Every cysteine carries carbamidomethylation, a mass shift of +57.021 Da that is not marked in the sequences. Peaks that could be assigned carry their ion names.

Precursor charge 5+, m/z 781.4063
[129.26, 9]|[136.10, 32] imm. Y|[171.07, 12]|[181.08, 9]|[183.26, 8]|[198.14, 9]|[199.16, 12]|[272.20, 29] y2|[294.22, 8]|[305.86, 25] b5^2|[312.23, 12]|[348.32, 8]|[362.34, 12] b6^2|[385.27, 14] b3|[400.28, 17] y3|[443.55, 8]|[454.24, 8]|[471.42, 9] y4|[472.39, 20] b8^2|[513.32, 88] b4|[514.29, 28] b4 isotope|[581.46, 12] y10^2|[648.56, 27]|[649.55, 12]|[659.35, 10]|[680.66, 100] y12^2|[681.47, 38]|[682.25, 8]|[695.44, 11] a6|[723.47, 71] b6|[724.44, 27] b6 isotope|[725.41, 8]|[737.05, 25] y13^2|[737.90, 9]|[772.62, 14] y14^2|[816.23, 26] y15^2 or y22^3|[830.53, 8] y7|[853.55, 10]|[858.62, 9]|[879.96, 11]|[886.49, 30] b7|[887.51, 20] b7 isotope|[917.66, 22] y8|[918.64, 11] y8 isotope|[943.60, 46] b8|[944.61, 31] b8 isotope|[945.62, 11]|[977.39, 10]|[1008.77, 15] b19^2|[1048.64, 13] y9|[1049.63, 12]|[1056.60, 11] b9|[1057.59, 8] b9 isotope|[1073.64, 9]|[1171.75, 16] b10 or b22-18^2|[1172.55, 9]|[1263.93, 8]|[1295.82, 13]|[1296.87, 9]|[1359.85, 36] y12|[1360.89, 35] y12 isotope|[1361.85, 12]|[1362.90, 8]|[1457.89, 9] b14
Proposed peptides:
1. RVEQPLYGLDGSAAKEATEEQSALPTLMSVM[Oxidation]LAKPR, secure
Mods: oxidation on M31
Precursor mass error: +0.9 ppm
Cleavages seen: 19 of 35
Protein match: Serine/threonine-protein kinase tousled-like 2 (TLK2, Q86UE8)
Residues: 123-158

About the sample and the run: Derived from Homo sapiens. SFB-tagged bait transfected into HEK293T; streptavidin then S-protein tandem affinity purification; short in-gel trypsin digestion; C18 nanoLC (Xselect CSH, 100 min) on Orbitrap Fusion, top-10 DDA with HCD, ion-trap MS2. Sample conditions: strain: HEK293T; material: cell lysate, soluble fraction; genotype: overexpression of SFB-tagged TLK2 wild type; treatment: bait SFB-TLK2; time: 24 hours after transfection; medium: DMEM with 10% fetal bovine serum; extract: tandem affinity purification (streptavidin, S-protein). Data acquired on Orbitrap Fusion. The fragment scans are low resolution (about ±0.5 m/z).